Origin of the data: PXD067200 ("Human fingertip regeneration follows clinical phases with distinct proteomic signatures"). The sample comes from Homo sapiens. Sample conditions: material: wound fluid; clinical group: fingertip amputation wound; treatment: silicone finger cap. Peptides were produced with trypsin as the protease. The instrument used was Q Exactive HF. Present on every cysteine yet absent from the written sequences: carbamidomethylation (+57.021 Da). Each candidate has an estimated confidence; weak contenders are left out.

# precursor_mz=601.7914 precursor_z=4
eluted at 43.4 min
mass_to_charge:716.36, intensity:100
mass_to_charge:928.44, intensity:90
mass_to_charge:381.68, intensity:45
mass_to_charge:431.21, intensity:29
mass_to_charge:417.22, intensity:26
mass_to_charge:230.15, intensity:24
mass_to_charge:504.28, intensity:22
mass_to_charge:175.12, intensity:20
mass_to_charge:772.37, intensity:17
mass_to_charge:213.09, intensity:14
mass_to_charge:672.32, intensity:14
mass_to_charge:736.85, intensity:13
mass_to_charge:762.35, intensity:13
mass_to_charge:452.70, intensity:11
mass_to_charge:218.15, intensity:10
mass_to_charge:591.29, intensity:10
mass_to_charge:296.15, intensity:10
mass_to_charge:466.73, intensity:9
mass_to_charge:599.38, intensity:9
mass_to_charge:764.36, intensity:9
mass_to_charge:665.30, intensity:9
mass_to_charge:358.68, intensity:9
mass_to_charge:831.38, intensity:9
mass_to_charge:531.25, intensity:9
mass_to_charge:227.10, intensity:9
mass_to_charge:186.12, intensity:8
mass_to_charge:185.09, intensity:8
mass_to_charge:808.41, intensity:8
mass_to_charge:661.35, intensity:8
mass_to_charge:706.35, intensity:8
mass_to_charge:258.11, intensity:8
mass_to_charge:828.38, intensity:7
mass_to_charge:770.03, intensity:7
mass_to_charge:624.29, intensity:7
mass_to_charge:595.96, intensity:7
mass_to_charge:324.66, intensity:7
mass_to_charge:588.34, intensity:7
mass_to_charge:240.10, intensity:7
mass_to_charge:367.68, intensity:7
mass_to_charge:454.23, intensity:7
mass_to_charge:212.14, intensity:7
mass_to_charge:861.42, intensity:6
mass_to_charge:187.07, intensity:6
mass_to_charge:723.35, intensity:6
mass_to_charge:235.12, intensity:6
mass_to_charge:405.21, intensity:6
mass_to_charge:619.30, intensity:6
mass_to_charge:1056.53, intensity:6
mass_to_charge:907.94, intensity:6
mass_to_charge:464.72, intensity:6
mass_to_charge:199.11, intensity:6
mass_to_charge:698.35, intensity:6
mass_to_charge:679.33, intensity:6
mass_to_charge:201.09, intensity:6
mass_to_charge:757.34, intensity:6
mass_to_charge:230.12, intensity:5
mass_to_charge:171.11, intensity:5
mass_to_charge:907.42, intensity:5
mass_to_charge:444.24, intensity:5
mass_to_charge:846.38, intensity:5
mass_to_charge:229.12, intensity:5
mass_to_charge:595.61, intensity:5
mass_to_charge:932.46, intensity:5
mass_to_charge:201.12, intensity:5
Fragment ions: 175.12: y1 +R; 861.42: y7; 431.21: y7²⁺; 932.46: y8 +A; 466.73: y8²⁺; 531.25: y15³⁺; 928.44: b10; 464.72: b10²⁺; 736.85: b16²⁺; 772.37: b17²⁺ +A
Candidate: SGRGLDGAVDMGAR(cit)GAAACDLVQR [very low]